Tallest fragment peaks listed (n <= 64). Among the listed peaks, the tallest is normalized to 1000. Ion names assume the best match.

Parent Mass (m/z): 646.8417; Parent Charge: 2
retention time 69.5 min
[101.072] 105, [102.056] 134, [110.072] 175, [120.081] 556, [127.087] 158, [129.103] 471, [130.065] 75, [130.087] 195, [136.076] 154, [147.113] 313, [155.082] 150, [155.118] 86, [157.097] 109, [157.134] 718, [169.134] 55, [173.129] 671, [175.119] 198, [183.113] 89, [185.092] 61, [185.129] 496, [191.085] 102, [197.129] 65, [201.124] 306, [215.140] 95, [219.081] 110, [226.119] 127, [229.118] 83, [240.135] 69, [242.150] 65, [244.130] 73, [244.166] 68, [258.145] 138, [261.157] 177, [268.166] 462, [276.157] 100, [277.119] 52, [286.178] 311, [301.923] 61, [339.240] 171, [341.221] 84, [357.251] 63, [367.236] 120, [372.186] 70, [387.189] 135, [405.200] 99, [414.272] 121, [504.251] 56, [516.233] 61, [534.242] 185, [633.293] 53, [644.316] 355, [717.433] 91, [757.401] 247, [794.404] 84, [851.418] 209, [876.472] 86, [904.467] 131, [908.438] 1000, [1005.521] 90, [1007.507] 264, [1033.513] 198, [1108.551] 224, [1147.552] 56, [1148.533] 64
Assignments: 102.056 [imm(E)] | 120.081 [imm(F)] | 129.103 [y1-H2O] | 130.087 [y1-NH3] | 147.113 [y1] | 157.097 [internal VG] | 157.134 [a2] | 173.129 [internal TV-CO] | 183.113 [internal TV-H2O] | 185.129 [b2] | 197.129 [internal LT-H2O] | 201.124 [internal TV] | 215.140 [internal LT] | 258.145 [y2-H2O] | 268.166 [b3-H2O] | 276.157 [y2] | 286.178 [b3] | 367.236 [b4-H2O] | 387.189 [y3-H2O] | 405.200 [y3] | 504.251 [y9++] | 516.233 [y4-H2O] | 534.242 [y4] | 794.404 [y6] | 851.418 [y7] | 908.438 [y8] | 1007.507 [y9] | 1108.551 [y10]
Likeliest peptide: ALTVGGFIEEEK
Probability correct: 0.99
PTMs: none
Monoisotopic mass: 1291.6660 Da
Precursor mass error: +2.2 ppm
Species: Homo sapiens
Measured neutral mass: 1291.669 Da

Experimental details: The material is from Homo sapiens. Experimental condition: time: 3 h; method: label-free. enzyme=trypsin. The data were collected using HCD fragmentation.